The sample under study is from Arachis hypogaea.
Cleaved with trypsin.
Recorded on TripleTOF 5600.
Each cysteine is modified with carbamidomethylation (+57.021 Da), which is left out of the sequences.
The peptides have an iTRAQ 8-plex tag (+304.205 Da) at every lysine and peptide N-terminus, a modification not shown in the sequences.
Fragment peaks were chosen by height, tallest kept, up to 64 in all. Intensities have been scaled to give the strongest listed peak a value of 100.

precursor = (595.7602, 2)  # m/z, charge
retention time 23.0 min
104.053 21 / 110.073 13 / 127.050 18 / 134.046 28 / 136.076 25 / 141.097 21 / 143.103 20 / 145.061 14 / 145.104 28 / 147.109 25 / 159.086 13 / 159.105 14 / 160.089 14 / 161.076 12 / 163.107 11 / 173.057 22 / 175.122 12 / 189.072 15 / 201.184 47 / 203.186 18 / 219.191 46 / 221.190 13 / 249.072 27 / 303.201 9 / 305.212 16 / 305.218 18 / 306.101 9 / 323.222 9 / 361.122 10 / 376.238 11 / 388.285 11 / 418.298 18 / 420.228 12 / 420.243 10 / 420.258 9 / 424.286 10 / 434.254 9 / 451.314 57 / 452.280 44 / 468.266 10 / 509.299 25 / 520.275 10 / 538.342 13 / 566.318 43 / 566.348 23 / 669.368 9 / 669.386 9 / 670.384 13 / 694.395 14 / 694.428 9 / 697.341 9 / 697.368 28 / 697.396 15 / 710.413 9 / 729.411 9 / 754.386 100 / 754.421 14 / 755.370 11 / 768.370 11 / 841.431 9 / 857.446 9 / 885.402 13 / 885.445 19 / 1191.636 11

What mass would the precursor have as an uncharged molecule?
1189.506 Da, the result of (m/z minus 1.00728) times 2.

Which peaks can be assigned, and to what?
104.053 [M immonium], 134.046 [y1], 249.072 [y2], 305.212 [cleaved tag], 424.286 [a1], 452.280 [b1], 509.299 [b2], 566.318 [b3], 669.368 [a4], 697.368 [b4], 754.386 [b5]

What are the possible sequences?
FGGMGMGDD
Probability: 0.99

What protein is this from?
Co-chaperone protein p23 (Ahy_A06g027034, A0A445CMF2), residues 130 to 138 (not unique: other genes encoding it, 1).

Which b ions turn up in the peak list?
b1, b2, b3, b4 and b5.

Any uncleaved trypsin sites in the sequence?
The peptide contains none.